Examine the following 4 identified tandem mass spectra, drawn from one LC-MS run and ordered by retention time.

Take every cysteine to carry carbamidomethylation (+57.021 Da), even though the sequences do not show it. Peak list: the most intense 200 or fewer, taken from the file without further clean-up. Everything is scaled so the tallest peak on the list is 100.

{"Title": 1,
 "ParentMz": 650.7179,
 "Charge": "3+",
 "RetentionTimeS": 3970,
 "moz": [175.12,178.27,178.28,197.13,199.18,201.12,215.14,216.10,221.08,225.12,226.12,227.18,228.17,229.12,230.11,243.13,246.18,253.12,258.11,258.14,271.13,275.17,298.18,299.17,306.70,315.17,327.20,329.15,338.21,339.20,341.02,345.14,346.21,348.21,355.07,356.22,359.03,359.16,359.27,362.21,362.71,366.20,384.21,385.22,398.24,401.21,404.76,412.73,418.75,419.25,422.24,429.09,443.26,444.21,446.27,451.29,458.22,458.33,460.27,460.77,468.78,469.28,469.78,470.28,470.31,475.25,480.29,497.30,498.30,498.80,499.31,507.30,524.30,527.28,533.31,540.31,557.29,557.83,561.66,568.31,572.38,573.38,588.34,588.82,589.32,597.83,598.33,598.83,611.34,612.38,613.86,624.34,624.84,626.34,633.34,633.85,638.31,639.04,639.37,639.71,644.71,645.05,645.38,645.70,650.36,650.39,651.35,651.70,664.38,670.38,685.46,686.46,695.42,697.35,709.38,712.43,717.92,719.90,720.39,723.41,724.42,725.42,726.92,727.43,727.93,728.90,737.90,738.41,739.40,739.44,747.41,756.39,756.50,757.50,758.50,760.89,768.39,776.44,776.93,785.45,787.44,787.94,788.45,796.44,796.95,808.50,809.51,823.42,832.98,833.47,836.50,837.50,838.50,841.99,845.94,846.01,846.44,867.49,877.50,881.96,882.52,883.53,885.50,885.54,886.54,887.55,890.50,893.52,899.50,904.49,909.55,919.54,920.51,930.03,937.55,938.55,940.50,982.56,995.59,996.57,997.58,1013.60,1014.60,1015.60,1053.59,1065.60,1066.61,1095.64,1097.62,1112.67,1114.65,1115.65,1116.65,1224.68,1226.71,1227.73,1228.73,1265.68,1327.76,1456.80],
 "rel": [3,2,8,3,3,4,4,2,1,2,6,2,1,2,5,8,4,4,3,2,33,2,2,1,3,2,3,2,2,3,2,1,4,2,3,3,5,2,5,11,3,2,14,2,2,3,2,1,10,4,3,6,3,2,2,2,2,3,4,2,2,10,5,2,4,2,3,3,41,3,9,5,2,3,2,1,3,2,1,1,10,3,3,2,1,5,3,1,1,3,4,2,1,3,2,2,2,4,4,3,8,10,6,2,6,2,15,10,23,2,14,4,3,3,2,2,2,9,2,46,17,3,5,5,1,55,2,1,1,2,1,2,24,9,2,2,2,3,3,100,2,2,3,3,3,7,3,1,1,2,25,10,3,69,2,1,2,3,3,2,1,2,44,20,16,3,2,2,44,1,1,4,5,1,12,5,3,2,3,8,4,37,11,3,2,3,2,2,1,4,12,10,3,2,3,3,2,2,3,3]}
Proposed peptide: ERVIPQLTQEAINVIVK [0.99]
Theoretical neutral mass: 1949.1310 Da
Precursor error: +0.5 ppm
Organism: Saccharomyces cerevisiae
Measured neutral mass: 1949.132 Da
Assignments: 246.18 y2; 359.27 y3; 458.33 y4; 572.38 y5; 685.46 y6; 756.50 y7; 885.54 y8; 1013.60 y9; 507.30 y9²⁺; 1114.65 y10; 557.83 y10²⁺; 1227.73 y11; 726.92 y13²⁺; 498.30 b4; 298.18 b5²⁺; 723.41 b6; 362.21 b6²⁺; 836.50 b7; 418.75 b7²⁺; 937.55 b8; 469.28 b8²⁺; 1065.60 b9; 533.31 b9²⁺; 597.83 b10²⁺; 1265.68 b11; 633.34 b11²⁺; 796.44 b14²⁺; 228.17 y2-H2O; 995.59 y9-H2O; 996.57 y9-NH3; 1097.62 y10-NH3; 717.92 y13-H2O²⁺; 480.29 b4-H2O; 919.54 b8-H2O; 460.27 b8-H2O²⁺; 524.30 b9-H2O²⁺; 588.82 b10-H2O²⁺; 624.34 b11-H2O²⁺; 737.90 b13-H2O²⁺; 787.44 b14-H2O²⁺; 893.52 b16-H2O²⁺; 470.31 a4; 695.42 a6; 808.50 a7; 909.55 a8; 644.71 precursor-H2O³⁺; 299.17 internal AIN; 327.20 internal INV; 329.15 internal QEA; 339.20 internal IPQ; 359.16 internal TQE; 398.24 internal AINV; 568.31 internal PQLTQ; 697.35 internal PQLTQE; 362.71 b6²⁺ iso1; 419.25 b7²⁺ iso1; 460.77 b8-H2O²⁺ iso1; 469.78 b8²⁺ iso1; 470.28 b8²⁺ iso2; 499.31 b4 iso1; 573.38 y5 iso1; 589.32 b10-H2O²⁺ iso1; 598.33 b10²⁺ iso1; 598.83 b10²⁺ iso2; 624.84 b11-H2O²⁺ iso1; 633.85 b11²⁺ iso1; 645.05 precursor-H2O³⁺ iso1; 645.38 precursor-H2O³⁺ iso2; 686.46 y6 iso1; 724.42 b6 iso1; 725.42 b6 iso2; 727.43 y13²⁺ iso1; 727.93 y13²⁺ iso2; 738.41 b13-H2O²⁺ iso1; 757.50 y7 iso1; 758.50 y7 iso2; 787.94 b14-H2O²⁺ iso1; 796.95 b14²⁺ iso1; 809.51 a7 iso1; 837.50 b7 iso1; 838.50 b7 iso2; 886.54 y8 iso1; 887.55 y8 iso2; 938.55 b8 iso1; 997.58 y9-NH3 iso1; 1014.60 y9 iso1; 1015.60 y9 iso2; 1066.61 b9 iso1; 1115.65 y10 iso1; 1116.65 y10 iso2; 1228.73 y11 iso1

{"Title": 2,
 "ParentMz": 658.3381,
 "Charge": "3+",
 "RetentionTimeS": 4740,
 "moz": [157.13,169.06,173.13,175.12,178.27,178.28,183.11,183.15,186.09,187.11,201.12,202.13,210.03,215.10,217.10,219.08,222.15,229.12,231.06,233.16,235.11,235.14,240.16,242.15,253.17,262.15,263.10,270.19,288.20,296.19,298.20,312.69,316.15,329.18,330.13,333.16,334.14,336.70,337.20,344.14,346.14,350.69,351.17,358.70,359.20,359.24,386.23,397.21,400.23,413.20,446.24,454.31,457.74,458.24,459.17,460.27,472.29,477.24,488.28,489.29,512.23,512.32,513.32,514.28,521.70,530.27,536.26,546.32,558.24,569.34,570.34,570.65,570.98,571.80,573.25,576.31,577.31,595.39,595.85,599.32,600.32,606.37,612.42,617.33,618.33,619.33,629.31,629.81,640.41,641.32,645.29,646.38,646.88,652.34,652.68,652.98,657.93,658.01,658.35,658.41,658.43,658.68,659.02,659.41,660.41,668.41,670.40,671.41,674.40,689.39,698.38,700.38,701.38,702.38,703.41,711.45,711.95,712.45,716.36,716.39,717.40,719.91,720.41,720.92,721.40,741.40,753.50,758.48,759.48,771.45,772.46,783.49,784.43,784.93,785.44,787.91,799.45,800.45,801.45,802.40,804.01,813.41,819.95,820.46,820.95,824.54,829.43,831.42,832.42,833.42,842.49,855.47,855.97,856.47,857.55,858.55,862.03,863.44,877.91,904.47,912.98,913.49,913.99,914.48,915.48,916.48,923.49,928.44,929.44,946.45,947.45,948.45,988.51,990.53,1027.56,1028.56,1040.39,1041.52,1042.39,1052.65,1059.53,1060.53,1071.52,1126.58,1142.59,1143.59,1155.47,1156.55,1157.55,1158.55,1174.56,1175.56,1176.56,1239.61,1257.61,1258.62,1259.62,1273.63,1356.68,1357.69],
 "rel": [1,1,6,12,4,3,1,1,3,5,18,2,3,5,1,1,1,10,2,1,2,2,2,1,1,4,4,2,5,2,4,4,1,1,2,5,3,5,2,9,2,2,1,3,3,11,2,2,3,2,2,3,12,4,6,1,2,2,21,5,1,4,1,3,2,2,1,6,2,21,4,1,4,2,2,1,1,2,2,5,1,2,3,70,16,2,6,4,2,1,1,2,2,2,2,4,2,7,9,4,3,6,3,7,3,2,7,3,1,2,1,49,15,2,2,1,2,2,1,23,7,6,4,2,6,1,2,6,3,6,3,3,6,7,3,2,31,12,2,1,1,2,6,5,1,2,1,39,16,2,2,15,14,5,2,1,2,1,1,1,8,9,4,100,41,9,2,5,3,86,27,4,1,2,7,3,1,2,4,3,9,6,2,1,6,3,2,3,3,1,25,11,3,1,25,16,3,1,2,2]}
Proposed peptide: LRLADMVDIDDVEEALR [0.99]
Theoretical neutral mass: 1971.9935 Da
Precursor error: -0.5 ppm
Organism: Saccharomyces cerevisiae
Measured neutral mass: 1971.992 Da
Assignments: 175.12 y1; 288.20 y2; 359.24 y3; 488.28 y4; 617.33 y5; 716.39 y6; 358.70 y6²⁺; 831.42 y7; 946.45 y8; 1059.53 y9; 530.27 y9²⁺; 1174.56 y10; 1273.63 y11; 270.19 b2; 454.31 b4; 569.34 b5; 700.38 b6; 350.69 b6²⁺; 799.45 b7; 400.23 b7²⁺; 914.48 b8; 457.74 b8²⁺; 1027.56 b9; 514.28 b9²⁺; 1142.59 b10; 571.80 b10²⁺; 1257.61 b11; 629.31 b11²⁺; 1356.68 b12; 599.32 y5-H2O; 698.38 y6-H2O; 813.41 y7-H2O; 928.44 y8-H2O; 1041.52 y9-H2O; 1156.55 y10-H2O; 253.17 b2-NH3; 1239.61 b11-H2O; 771.45 a7; 652.34 precursor-H2O³⁺; 187.11 internal VD-CO; 201.12 internal DI-CO; 215.10 internal VD; 229.12 internal DI; 231.06 internal DD; 330.13 internal DDV; 344.14 internal DID; 346.14 internal DMV; 459.17 internal DIDD; 202.13 internal DI-CO iso1; 458.24 b8²⁺ iso1; 489.29 y4 iso1; 570.34 b5 iso1; 600.32 y5-H2O iso1; 618.33 y5 iso1; 619.33 y5 iso2; 629.81 b11²⁺ iso1; 652.68 precursor-H2O³⁺ iso1; 701.38 b6 iso1; 702.38 b6 iso2; 717.40 y6 iso1; 772.46 a7 iso1; 800.45 b7 iso1; 801.45 b7 iso2; 832.42 y7 iso1; 833.42 y7 iso2; 915.48 b8 iso1; 916.48 b8 iso2; 929.44 y8-H2O iso1; 947.45 y8 iso1; 948.45 y8 iso2; 1028.56 b9 iso1; 1060.53 y9 iso1; 1143.59 b10 iso1; 1157.55 y10-H2O iso1; 1158.55 y10-H2O iso2; 1175.56 y10 iso1; 1176.56 y10 iso2; 1258.62 b11 iso1; 1259.62 b11 iso2; 1357.69 b12 iso1

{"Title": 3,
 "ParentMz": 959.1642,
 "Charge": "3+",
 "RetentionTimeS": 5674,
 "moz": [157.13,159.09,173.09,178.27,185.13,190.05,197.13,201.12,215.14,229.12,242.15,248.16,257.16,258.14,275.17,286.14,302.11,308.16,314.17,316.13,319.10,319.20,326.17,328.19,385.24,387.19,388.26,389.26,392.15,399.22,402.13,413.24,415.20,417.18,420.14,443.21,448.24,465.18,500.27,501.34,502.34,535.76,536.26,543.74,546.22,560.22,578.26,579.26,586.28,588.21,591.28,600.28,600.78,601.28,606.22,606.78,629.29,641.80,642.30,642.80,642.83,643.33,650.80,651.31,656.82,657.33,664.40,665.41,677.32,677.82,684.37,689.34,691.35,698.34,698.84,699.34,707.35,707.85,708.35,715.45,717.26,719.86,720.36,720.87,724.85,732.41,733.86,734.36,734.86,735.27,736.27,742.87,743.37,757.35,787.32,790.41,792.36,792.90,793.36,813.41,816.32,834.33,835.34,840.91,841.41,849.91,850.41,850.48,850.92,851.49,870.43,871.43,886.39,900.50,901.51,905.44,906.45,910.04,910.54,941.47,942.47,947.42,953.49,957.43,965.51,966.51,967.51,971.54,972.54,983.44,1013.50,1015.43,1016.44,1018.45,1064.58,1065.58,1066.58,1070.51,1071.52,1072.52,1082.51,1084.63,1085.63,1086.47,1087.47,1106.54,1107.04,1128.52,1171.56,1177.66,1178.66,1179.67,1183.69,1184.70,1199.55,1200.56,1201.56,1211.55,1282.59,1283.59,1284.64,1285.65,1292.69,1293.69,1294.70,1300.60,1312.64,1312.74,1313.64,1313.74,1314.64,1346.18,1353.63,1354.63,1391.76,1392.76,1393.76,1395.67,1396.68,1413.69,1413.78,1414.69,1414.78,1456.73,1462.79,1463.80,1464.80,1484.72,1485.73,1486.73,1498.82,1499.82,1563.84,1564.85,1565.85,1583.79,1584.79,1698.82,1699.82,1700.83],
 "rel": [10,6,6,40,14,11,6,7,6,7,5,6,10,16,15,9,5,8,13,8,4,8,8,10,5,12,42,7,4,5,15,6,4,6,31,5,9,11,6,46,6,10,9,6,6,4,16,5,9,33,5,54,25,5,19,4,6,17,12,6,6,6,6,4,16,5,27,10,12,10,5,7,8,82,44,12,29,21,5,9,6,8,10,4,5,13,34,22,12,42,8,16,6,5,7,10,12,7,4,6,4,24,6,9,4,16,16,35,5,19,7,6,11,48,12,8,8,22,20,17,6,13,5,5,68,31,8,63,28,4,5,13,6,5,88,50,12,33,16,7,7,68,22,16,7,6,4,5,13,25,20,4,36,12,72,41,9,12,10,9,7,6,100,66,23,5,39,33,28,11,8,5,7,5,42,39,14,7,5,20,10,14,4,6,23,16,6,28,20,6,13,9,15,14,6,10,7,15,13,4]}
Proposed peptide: IAEVDREGAEELTAVDIVDWYLLQK [0.99]
Theoretical neutral mass: 2874.4651 Da
Precursor error: +2.0 ppm
Organism: Saccharomyces cerevisiae
Measured neutral mass: 2874.471 Da
Assignments: 275.17 y2; 388.26 y3; 501.34 y4; 664.40 y5; 850.48 y6; 965.51 y7; 1064.58 y8; 1177.66 y9; 1292.69 y10; 1391.76 y11; 1462.79 y12; 1563.84 y13; 1346.18 y23²⁺; 185.13 b2; 314.17 b3; 413.24 b4; 684.37 b6; 813.41 b7; 870.43 b8; 941.47 b9; 1070.51 b10; 535.76 b10²⁺; 1199.55 b11; 600.28 b11²⁺; 1312.64 b12; 656.82 b12²⁺; 1413.69 b13; 707.35 b13²⁺; 1484.72 b14; 742.87 b14²⁺; 1583.79 b15; 1698.82 b16; 849.91 b16²⁺; 1013.50 b19²⁺; 1106.54 b20²⁺; 257.16 y2-H2O; 258.14 y2-NH3; 591.28 b11-H2O²⁺; 1395.67 b13-H2O; 698.34 b13-H2O²⁺; 733.86 b14-H2O²⁺; 840.91 b16-H2O²⁺; 157.13 a2; 385.24 a4; 1171.56 a11; 1284.64 a12; 1456.73 a14; 953.49 precursor-NH3³⁺; 173.09 internal TA; 197.13 internal LT-H2O; 201.12 internal EV-CO; 215.14 internal LT; 229.12 internal EV; 242.15 internal LQ; 286.14 internal AVD; 302.11 internal DW; 328.19 internal VDI; 387.19 internal TAVD; 399.22 internal AVDI; 443.21 internal AEEL; 465.18 internal DWY; 578.26 internal DWYL; 159.09 imm. W; 389.26 y3 iso1; 502.34 y4 iso1; 536.26 b10²⁺ iso1; 579.26 internal DWYL iso1; 600.78 b11²⁺ iso1; 601.28 b11²⁺ iso2; 657.33 b12²⁺ iso1; 665.41 y5 iso1; 698.84 b13-H2O²⁺ iso1; 699.34 b13-H2O²⁺ iso2; 707.85 b13²⁺ iso1; 708.35 b13²⁺ iso2; 734.36 b14-H2O²⁺ iso1; 734.86 b14-H2O²⁺ iso2; 743.37 b14²⁺ iso1; 841.41 b16-H2O²⁺ iso1; 850.41 b16²⁺ iso1; 850.92 b16²⁺ iso2; 851.49 y6 iso1; 871.43 b8 iso1; 942.47 b9 iso1; 966.51 y7 iso1; 967.51 y7 iso2; 1065.58 y8 iso1; 1066.58 y8 iso2; 1071.52 b10 iso1; 1072.52 b10 iso2; 1107.04 b20²⁺ iso1; 1178.66 y9 iso1; 1179.67 y9 iso2; 1200.56 b11 iso1; 1201.56 b11 iso2; 1285.65 a12 iso1; 1293.69 y10 iso1; 1294.70 y10 iso2; 1313.64 b12 iso1; 1314.64 b12 iso2; 1392.76 y11 iso1; 1393.76 y11 iso2; 1396.68 b13-H2O iso1; 1414.69 b13 iso1; 1463.80 y12 iso1; 1464.80 y12 iso2; 1485.73 b14 iso1; 1486.73 b14 iso2; 1564.85 y13 iso1; 1565.85 y13 iso2; 1584.79 b15 iso1; 1699.82 b16 iso1; 1700.83 b16 iso2

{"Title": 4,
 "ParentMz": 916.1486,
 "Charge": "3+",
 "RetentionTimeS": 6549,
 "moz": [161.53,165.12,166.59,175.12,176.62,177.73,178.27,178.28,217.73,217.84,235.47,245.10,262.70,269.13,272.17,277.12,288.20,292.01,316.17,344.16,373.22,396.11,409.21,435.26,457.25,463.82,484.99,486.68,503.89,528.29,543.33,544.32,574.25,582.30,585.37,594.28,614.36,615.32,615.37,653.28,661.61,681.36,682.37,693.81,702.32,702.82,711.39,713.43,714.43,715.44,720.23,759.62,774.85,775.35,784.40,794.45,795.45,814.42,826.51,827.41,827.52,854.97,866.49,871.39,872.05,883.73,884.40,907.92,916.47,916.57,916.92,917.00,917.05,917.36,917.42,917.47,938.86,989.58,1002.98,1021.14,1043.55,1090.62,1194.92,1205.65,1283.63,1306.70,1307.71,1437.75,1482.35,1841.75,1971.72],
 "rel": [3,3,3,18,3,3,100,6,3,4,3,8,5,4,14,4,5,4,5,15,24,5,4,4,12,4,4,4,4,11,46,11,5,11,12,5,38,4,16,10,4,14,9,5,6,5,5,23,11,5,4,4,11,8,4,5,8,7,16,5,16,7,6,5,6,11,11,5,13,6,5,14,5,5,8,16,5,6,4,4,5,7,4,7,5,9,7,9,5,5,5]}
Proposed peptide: QLLPM(+15.99)VLASIDENTDTYLVAGLTPR [0.90]
Theoretical neutral mass: 2745.4259 Da
Precursor error: -0.7 ppm
Organism: Saccharomyces cerevisiae
Measured neutral mass: 2745.424 Da
Assignments: 175.12 y1; 272.17 y2; 373.22 y3; 543.33 y5; 614.36 y6; 713.43 y7; 826.51 y8; 989.58 y9; 1090.62 y10; 1205.65 y11; 1306.70 y12; 435.26 b4-NH3; 582.30 b5-NH3; 681.36 b6-NH3; 794.45 b7-NH3; 344.16 internal PM(+15.99)V; 457.25 internal LPM(+15.99)V; 528.29 internal PM(+15.99)VLA; 615.32 internal PM(+15.99)VLAS; 544.32 y5 iso1; 615.37 y6 iso1; 682.37 b6-NH3 iso1; 714.43 y7 iso1; 715.44 y7 iso2; 827.52 y8 iso1; 1307.71 y12 iso1

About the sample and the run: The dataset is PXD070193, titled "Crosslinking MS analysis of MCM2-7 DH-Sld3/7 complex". Species sampled: Saccharomyces cerevisiae. Crosslinking mass spectrometry was used to check the 3D organisation of the phosphorylated MCM2-7 double hexamer bound to Sld3-Sld7, especially the flexible Sld3/7 regions, in support of cryo-EM models. A single BS3-crosslinked preparation was digested and fractionated by size exclusion chromatography, and each fraction was analysed by LC-MS/MS, with some fractions injected twice. The sample: run type: fraction series; material: purified MCM2-7 double hexamer-Sld3/Sld7 protein complex; treatment: BS3 crosslinking; dose: 5 mM BS3; extract: tryptic peptides, size exclusion enriched crosslinked peptides; fraction: SEC fraction 8. The digest was prepared with trypsin. The instrument was Orbitrap Fusion Lumos.